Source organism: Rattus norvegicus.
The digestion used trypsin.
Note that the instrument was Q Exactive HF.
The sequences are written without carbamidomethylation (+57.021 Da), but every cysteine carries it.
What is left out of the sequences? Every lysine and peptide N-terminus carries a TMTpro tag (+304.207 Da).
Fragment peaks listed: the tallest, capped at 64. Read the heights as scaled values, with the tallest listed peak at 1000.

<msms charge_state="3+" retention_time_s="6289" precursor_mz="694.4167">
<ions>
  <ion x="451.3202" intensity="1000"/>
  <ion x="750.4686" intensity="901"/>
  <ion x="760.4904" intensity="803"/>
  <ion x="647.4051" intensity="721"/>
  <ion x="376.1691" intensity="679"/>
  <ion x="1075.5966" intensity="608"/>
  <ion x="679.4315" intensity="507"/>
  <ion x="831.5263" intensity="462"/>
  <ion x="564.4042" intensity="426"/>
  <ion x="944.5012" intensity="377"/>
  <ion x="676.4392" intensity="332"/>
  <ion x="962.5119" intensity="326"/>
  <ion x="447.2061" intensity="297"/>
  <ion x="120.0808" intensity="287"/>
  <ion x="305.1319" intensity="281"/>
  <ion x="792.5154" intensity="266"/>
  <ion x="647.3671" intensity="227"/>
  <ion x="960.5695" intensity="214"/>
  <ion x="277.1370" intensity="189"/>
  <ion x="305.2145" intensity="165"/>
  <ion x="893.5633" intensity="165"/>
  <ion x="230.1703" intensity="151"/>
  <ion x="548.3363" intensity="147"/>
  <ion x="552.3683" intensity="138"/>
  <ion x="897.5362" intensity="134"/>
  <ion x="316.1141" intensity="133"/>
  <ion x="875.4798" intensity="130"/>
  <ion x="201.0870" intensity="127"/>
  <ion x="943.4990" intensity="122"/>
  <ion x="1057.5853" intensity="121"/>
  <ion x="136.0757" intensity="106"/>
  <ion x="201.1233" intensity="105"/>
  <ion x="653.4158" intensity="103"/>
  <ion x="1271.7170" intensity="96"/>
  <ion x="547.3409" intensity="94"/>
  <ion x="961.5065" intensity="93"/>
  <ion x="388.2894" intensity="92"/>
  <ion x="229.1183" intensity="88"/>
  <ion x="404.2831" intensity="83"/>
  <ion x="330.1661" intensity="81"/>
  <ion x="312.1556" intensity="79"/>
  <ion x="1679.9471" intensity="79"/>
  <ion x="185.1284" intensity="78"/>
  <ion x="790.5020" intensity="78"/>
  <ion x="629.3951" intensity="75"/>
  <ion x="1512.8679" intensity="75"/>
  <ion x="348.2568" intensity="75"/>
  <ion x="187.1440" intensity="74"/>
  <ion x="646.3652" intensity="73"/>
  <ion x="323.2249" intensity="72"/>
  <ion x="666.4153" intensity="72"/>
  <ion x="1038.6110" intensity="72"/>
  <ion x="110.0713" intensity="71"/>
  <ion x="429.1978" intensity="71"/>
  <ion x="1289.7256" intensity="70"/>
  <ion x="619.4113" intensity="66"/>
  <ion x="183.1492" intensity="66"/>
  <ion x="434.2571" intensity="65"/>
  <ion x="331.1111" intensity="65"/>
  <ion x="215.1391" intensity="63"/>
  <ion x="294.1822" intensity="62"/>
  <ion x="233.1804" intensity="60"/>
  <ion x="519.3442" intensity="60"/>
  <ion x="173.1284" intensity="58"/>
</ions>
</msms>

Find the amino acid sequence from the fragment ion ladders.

The precursor sits at m/z 694.4167 with charge 3+, so the neutral mass is 2080.228 Da.

y series, read from the C-terminus, starting from water plus a proton (19.018):
y1 451.3202: +432.3024 = K(+304.21)
y2 564.4042: +113.0840 = L/I
y3 679.4315: +115.0273 = D
y4 792.5154: +113.0839 = L/I
y5 893.5633: +101.0479 = T
Whole peptide (MH+) minus the last y ion: 1187.67 = an unresolved gap

b ladder from the N-terminus, baseline proton = 1.007:
b1 404.2831: +403.2758 = V with the terminal +304.21
b3 548.3363: +144.0532 = a gap that may be G + S (this step gives no order)
b4 647.4051: +99.0688 = V
b5 760.4904: +113.0853 = L/I
b6 831.5263: +71.0359 = A
b7 960.5695: +129.0432 = E
b8 1075.5966: +115.0271 = D
b10 1289.7256: +214.1290 = a gap that may be L/I + T (this step gives no order)

Joining the ladders at b 1075.5966 and y 893.5633: 113.08 = L/I

Result: V<gap 144.0532>VLAEDLTLDLK, incomplete where a mass is shown. Leu and Ile weigh the same, so both are written L.

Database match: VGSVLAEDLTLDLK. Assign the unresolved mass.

The gap of 144.0532 is GS, calculated 144.053.
Whole peptide: calculated 2080.228 Da, measured 2080.228.

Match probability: 99%
Ion assignments: internal LA = 185.1284 | internal LT-28 = 187.1440 | internal AE = 201.0870 | internal DL-28 = 201.1233 | internal LT = 215.1391 | internal DL = 229.1183 | whole tag = 305.2145 | internal DLT-18 = 312.1556 | internal AED = 316.1141 | internal DLT = 330.1661 | b1 = 404.2831 | internal LAED = 429.1978 | y1 = 451.3202 | b3 = 548.3363 | y2 = 564.4042 | a4 = 619.4113 | b4-18 = 629.3951 | b4 = 647.4051 | y3 = 679.4315 | b5 = 760.4904 | y4 = 792.5154 | b6 = 831.5263 | y5 = 893.5633 | b7 = 960.5695 | b8-18 = 1057.5853 | b8 = 1075.5966 | b10-18 = 1271.7170 | b10 = 1289.7256